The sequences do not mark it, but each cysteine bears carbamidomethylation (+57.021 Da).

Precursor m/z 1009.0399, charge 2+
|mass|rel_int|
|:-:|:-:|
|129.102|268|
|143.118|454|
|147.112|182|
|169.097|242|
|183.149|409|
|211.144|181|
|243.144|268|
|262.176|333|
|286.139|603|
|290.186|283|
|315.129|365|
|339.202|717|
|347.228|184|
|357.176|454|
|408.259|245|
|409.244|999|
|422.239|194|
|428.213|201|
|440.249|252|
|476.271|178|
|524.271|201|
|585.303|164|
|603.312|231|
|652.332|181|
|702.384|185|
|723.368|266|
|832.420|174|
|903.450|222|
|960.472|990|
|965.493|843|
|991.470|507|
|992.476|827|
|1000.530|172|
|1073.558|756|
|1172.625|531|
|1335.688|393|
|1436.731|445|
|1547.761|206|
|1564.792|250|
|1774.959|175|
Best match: (+43.01)-KAPIQTYVLGANNQETVK
How sure: 90%
Other contenders: K(+43.01)APIQTYVLGANNQETVK, 10%
Localization is not certain.
Share of listed intensity explained: 45%
Backbone bonds with an ion: 12 of 17
Taxon: Homo sapiens
Order not fixed by the main ion series: K1-A2, P3-I4, N12-Q14, T16-V17
Labelled peaks (first sequence): 129.102 (y1-H2O), 147.112 (y1), 243.144 (b2), 339.202 (int. PIQ), 347.228 (y3), 440.249 (int. PIQT), 476.271 (y4), 603.312 (int. PIQTY), 702.384 (int. PIQTYV), 832.420 (y7), 903.450 (y8), 960.472 (y9), 1000.530 (parent-NH3++), 1073.558 (y10), 1172.625 (y11), 1335.688 (y12), 1436.731 (y13), 1547.761 (y14-NH3), 1564.792 (y14)

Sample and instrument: The origin of the sample is Homo sapiens. Proteins were digested with trypsin. Precursor fragmentation: HCD.